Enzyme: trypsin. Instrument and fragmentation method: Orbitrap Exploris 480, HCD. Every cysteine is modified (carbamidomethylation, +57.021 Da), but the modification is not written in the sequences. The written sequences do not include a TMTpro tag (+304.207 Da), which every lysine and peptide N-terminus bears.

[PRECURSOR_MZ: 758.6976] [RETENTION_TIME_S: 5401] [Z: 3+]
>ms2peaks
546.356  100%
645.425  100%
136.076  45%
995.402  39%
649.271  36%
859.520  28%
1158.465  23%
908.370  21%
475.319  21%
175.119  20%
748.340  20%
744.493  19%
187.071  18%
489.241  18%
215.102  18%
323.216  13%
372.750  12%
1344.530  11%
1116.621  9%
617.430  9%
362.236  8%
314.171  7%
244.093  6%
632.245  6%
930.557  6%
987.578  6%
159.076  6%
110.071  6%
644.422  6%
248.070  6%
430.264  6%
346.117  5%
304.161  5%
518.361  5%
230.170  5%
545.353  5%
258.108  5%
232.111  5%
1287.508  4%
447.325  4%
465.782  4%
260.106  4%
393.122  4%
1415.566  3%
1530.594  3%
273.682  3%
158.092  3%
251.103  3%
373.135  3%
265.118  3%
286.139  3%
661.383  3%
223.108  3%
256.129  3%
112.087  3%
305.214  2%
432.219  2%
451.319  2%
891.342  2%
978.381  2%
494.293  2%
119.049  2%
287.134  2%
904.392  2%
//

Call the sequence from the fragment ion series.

The precursor m/z of 758.6976 at charge 3+ translates to a neutral mass of 2273.071 Da.

Stepping through the y ions from the C-terminus, beginning from water plus a proton (19.018):
y1 175.119: +156.101 = R
y2 304.161: +129.042 = E
y3 432.219: +128.058 = Q
y4 489.241: +57.022 = G
y5 649.271: +160.030 = C(+57.02)
y6 748.340: +99.069 = V
y7 908.370: +160.030 = C(+57.02)
y8 995.402: +87.032 = S
y9 1158.465: +163.063 = Y
y10 1287.508: +129.043 = E
y11 1344.530: +57.022 = G
y12 1415.566: +71.036 = A
y13 1530.594: +115.028 = D
Last y ion to whole peptide (MH+): 743.48 = a gap, not read here

b series (read from the N-terminus; start 1.007, a proton):
b1 362.236: +361.229 = G with the terminal +304.21
b2 475.319: +113.083 = L/I
b3 546.356: +71.037 = A
b4 645.425: +99.069 = V
b5 744.493: +99.068 = V
b6 859.520: +115.027 = D
b7 930.557: +71.037 = A
b8 987.578: +57.021 = G
b9 1116.621: +129.043 = E

This spectrum was matched to GLAVVDAGEYSCVCGQER, which has a computed mass of 2273.074 Da. The mass differences alone cannot distinguish L from I.

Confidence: 99%
Assignments: 112.09 -> immonium R-17, 136.08 -> immonium Y, 158.09 -> y1-17, 159.08 -> internal-DA-28, 175.12 -> y1, 187.07 -> internal-DA, 215.10 -> internal-VD, 223.11 -> internal-YS-28, 232.11 -> internal-CV-28, 244.09 -> internal-DAG, 248.07 -> internal-SC, 251.10 -> internal-YS, 258.11 -> internal-QE, 260.11 -> internal-CV, 286.14 -> internal-VDA, 287.13 -> y2-17, 304.16 -> y2, 305.21 -> whole tag, 314.17 -> internal-VVD, 346.12 -> internal-CGQ, 362.24 -> b1, 373.14 -> internal-DAGE, 432.22 -> y3, 447.33 -> a2, 475.32 -> b2, 489.24 -> y4, 518.36 -> a3, 546.36 -> b3, 617.43 -> a4, 632.25 -> y5-17, 645.43 -> b4, 649.27 -> y5, 744.49 -> b5, 748.34 -> y6, 859.52 -> b6, 891.34 -> y7-17, 908.37 -> y7, 930.56 -> b7, 978.38 -> y8-17, 987.58 -> b8, 995.40 -> y8, 1116.62 -> b9, 1158.47 -> y9, 1287.51 -> y10, 1344.53 -> y11, 1415.57 -> y12, 1530.59 -> y13